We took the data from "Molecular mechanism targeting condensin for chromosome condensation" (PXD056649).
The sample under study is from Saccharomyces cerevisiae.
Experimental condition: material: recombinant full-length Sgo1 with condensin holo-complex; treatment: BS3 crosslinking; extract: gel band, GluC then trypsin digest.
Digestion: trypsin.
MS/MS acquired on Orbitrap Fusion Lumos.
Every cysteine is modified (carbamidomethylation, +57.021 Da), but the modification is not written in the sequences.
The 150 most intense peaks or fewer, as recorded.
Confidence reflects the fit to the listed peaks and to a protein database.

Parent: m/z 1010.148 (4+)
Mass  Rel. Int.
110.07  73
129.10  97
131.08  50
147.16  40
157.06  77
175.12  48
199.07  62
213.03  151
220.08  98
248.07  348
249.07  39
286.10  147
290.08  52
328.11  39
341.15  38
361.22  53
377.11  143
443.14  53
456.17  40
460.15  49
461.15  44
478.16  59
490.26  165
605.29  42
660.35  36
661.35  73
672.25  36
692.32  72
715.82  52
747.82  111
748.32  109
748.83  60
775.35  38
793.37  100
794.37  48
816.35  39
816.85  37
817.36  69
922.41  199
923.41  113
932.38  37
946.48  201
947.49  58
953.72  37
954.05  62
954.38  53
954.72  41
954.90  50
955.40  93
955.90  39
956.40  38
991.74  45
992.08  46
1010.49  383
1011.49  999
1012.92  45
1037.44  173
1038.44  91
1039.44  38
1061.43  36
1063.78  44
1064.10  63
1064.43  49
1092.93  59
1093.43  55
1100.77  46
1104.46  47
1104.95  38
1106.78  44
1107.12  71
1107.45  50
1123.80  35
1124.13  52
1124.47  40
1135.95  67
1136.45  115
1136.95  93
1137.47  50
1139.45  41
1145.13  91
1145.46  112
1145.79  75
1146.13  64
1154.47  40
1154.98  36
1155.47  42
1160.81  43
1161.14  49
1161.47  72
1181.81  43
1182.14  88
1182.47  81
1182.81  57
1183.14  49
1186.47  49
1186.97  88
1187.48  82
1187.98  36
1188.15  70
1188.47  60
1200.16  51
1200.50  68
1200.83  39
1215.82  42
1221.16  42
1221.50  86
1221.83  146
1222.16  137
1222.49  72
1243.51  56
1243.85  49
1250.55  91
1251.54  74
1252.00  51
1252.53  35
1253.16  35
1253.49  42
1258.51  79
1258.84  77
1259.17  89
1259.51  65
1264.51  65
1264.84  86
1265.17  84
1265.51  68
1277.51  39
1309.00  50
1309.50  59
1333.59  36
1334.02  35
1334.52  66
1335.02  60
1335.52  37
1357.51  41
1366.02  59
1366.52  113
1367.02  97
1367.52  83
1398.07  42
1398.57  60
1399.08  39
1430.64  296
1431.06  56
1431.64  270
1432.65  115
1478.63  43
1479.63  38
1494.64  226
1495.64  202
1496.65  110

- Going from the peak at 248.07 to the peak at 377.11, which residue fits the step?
  For a gap of 129.04, the match is glutamate (E), with residue mass 129.04.

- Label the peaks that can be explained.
  y1 +R at 175.12, y3 +VS at 361.22, y4 +E at 490.26, y5 +D at 605.29, y6 +S at 692.32, y7 +T at 793.37, y8 +E at 922.41, y9 +D at 1037.44, y11 +NV at 1250.55, y13 +PM(+15.99) at 1494.64, y13^2+ at 747.82, y14^2+ +H at 816.35, y16^2+ +NY at 954.90, y19^2+ +SCD at 1135.95, y20^2+ +T at 1186.47, y23^2+ +DDE at 1366.02, y24^3+ +K at 953.72, y31^3+ at 1221.16, b2 +SC at 248.07, b3 +E at 377.11, b4 +T at 478.16, y12-CH4SO at 1333.59, y13-CH4SO at 1430.64, y13-CH4SO^2+ at 715.82, y20-CH4SO^2+ at 1154.47, y23-CH4SO^2+ at 1334.02, y23-NH3^2+ at 1357.51, b4-H2O at 460.15, a2 at 220.08, CE internal at 290.08, DESE internal at 461.15, Imm-H at 110.07, b2 iso1 at 249.07, y13^2+ iso1 at 748.32, y13^2+ iso2 at 748.83, y7 iso1 at 794.37, y14^2+ iso1 at 816.85, y14^2+ iso2 at 817.36, y8 iso1 at 923.41, y24^3+ iso1 at 954.05, y24^3+ iso2 at 954.38, y24^3+ iso3 at 954.72, y16^2+ iso1 at 955.40, y16^2+ iso2 at 955.90, y16^2+ iso3 at 956.40, y9 iso1 at 1038.44, y9 iso2 at 1039.44, y19^2+ iso1 at 1136.45, y19^2+ iso2 at 1136.95, y20-CH4SO^2+ iso1 at 1154.98, y20-CH4SO^2+ iso2 at 1155.47, y20^2+ iso1 at 1186.97, y20^2+ iso2 at 1187.48, y20^2+ iso3 at 1187.98, y31^3+ iso1 at 1221.50, y31^3+ iso2 at 1221.83, y31^3+ iso3 at 1222.16, y23-CH4SO^2+ iso1 at 1334.52, y23-CH4SO^2+ iso2 at 1335.02, y23-CH4SO^2+ iso3 at 1335.52, y23^2+ iso1 at 1366.52, y23^2+ iso2 at 1367.02, y23^2+ iso3 at 1367.52, y13-CH4SO iso1 at 1431.64, y13-CH4SO iso2 at 1432.65, y13 iso1 at 1495.64, y13 iso2 at 1496.65

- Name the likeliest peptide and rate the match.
  SCETQDESEIKDDETSCDNYHPM(+15.99)NVDETSDEVSR
Assignment confidence: very high
Alternative assignments: n/a

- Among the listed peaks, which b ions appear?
  b2, b3 and b4.

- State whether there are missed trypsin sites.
  The number of missed sites is 1: after K11.

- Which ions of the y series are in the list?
  y1, y3, y4, y5, y6, y7, y8, y9, y11, y13, y14, y16, y19, y20, y23, y24 and y31.